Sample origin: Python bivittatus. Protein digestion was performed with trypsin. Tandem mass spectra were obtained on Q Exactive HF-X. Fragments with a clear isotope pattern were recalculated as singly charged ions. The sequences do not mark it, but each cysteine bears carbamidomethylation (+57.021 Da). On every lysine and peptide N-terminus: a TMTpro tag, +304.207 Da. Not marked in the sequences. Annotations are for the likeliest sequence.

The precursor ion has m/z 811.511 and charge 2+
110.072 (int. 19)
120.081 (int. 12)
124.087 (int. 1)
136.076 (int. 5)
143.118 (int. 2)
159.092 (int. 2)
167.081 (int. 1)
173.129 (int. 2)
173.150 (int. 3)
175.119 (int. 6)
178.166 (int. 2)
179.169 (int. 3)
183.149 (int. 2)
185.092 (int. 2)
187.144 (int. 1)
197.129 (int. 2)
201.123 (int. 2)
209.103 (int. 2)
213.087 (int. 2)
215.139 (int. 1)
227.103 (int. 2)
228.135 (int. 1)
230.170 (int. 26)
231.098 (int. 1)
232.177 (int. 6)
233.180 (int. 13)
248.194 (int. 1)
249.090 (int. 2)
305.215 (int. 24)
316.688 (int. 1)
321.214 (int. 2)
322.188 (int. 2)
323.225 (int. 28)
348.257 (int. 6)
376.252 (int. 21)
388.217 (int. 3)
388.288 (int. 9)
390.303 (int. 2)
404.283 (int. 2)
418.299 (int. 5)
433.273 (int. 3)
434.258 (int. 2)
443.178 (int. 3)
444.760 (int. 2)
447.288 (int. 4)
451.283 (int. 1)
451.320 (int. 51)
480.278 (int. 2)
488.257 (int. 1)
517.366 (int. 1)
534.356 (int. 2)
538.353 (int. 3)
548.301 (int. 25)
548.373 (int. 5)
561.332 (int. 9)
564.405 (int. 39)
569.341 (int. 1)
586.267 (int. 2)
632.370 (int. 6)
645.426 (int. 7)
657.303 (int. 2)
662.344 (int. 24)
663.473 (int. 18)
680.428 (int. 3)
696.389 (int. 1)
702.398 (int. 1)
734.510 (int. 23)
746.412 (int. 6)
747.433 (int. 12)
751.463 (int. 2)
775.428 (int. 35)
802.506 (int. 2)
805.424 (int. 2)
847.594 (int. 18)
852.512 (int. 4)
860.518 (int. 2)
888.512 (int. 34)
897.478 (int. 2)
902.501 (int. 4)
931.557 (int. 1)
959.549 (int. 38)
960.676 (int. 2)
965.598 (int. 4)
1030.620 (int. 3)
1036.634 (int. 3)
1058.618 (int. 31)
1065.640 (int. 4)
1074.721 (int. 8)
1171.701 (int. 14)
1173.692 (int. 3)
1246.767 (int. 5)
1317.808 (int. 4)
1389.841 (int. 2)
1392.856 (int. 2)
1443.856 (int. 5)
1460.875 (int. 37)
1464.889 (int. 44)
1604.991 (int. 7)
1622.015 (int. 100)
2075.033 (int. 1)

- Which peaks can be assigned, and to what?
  {"1622.015": "precursor", "451.320": "y_1", "564.405": "y_2", "959.549": "b_7", "775.428": "b_5", "888.512": "b_6", "1058.618": "b_8", "548.301": "b_3", "662.344": "b_4", "305.215": "cleaved tag", "734.510": "y_4", "376.252": "b_1", "663.473": "y_3", "847.594": "y_5", "1171.701": "b_9", "747.433": "a_5", "1074.721": "y_7", "348.257": "a_1", "1246.767": "y_9", "433.273": "b_2", "1030.620": "a_8", "960.676": "y_6", "860.518": "a_6", "802.506": "precursor-H2O^2+", "228.135": "int. NI", "931.557": "a_7"}

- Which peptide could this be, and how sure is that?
  AGDNILAVLK, probability 0.99

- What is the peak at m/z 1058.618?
  You are looking at b_8 at m/z 1058.618, which corresponds to the first 8 residues (AGDNILAV), charge 1+.

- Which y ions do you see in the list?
  y1, y2, y3, y4, y5, y6, y7 and y9.

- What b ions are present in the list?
  b1, b2, b3, b4, b5, b6, b7, b8 and b9.